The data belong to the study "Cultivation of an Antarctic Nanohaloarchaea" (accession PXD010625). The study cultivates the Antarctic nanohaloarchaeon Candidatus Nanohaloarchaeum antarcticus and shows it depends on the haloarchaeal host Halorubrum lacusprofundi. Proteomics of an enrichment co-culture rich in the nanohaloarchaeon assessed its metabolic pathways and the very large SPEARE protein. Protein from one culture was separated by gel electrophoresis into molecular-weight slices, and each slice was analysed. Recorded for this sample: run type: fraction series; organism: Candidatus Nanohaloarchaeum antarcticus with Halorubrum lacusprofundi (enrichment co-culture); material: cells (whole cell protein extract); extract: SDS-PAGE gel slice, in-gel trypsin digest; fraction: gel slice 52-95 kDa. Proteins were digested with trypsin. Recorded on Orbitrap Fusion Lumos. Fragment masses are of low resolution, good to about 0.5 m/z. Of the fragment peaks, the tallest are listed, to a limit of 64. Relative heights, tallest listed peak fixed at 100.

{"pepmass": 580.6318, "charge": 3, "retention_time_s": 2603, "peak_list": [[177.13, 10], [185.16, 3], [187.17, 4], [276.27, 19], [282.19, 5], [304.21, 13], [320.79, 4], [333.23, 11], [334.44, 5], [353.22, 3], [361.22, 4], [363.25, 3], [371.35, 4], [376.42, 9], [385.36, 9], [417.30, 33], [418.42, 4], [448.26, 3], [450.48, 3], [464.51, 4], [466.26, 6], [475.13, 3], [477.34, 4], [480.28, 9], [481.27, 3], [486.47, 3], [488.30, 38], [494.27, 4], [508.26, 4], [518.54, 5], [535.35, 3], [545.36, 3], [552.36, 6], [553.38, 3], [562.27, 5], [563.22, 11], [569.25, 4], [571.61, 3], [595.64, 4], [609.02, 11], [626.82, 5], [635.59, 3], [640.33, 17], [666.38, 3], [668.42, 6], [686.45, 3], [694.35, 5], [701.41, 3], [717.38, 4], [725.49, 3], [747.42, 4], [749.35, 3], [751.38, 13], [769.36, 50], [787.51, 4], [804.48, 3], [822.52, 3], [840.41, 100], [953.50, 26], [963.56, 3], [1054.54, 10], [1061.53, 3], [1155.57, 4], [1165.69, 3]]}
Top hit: [+57.0215]-FVLAPTTIAEC[+57.0215]FWK
Confidence: fair, 75%
Neutral mass: 1738.874 Da
Fragment matches:
  177.13 a1
  276.27 a2
  304.21 b2
  333.23 y2
  385.36 y5^2 or b7-H2O^2
  417.30 b3
  418.42 b3 iso1
  480.28 y3
  481.27 y3 iso1
  486.47 b9^2
  488.30 b4
  626.82 y10^2
  640.33 y4
  668.42 b6-H2O
  686.45 b6
  751.38 y5-H2O
  769.36 y5
  787.51 b7
  840.41 y6
  953.50 y7
  1054.54 y8
  1155.57 y9